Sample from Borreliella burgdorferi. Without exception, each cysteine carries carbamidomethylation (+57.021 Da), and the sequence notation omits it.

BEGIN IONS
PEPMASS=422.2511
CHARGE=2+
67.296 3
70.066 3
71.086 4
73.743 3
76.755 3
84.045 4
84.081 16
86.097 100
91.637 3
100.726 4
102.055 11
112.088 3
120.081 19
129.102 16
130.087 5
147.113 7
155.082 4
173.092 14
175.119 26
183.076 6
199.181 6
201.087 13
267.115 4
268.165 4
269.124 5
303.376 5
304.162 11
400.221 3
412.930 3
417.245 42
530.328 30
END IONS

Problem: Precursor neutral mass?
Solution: That works out to 842.488 Da: (m/z − 1.00728) × 2.

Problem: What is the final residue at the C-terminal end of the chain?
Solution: That is arginine (R).

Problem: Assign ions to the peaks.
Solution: 175.119: y1, 304.162: y2, 417.245: y3, 530.328: y4, 201.087: b2, 400.221: y3-NH3, 183.076: b2-H2O, 102.055: a1, 173.092: a2, 84.045: immonium E-H2O, 86.097: immonium L/I, 112.088: immonium R-NH3

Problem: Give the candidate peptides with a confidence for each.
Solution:
#1 (ac)-SAILLER (0.99)

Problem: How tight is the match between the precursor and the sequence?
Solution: The m/z calculates to 422.2504, so the error is +1.8 ppm.

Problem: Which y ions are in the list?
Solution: y1, y2, y3 and y4.